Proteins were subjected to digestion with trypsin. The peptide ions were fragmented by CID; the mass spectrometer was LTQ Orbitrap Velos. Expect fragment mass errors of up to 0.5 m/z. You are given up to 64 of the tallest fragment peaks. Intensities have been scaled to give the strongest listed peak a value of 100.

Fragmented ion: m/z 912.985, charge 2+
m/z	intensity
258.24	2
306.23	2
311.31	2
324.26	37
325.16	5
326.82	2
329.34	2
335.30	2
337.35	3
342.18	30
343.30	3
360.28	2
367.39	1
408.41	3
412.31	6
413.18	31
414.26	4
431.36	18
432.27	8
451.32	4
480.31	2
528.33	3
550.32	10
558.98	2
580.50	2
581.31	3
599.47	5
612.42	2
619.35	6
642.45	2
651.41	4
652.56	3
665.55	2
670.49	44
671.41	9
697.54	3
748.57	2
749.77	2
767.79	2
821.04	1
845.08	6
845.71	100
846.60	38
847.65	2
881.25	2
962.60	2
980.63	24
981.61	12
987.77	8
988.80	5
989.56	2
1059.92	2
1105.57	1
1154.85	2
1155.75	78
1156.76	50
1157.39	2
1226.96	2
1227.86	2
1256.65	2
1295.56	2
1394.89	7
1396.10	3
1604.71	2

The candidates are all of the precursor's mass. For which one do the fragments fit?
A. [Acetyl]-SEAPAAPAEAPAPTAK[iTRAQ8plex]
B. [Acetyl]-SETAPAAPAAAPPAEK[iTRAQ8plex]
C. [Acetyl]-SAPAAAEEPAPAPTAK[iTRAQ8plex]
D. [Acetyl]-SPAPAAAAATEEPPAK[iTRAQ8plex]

Pick B, [Acetyl]-SETAPAAPAAAPPAEK[iTRAQ8plex]. b and y ion matches: 5 for A, 17 for B, 3 for C and 4 for D.

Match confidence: confident
Explained peaks: b3-H2O at 342.18; b4-H2O at 413.18; b4-H2O M+1 at 414.26; b4 at 431.36; y1 at 451.32; b5 at 528.33; y2 at 580.50; b6-H2O at 581.31; b6 at 599.47; y3 at 651.41; b7 at 670.49; b7 M+1 at 671.41; y4 at 748.57; y5 at 845.71; y5 M+1 at 846.60; b11-H2O at 962.60; b11 at 980.63; b11 M+1 at 981.61; y7 at 987.77; y7 M+1 at 988.80; y9 at 1155.75; y9 M+1 at 1156.76; y10 at 1226.96; y12 at 1394.89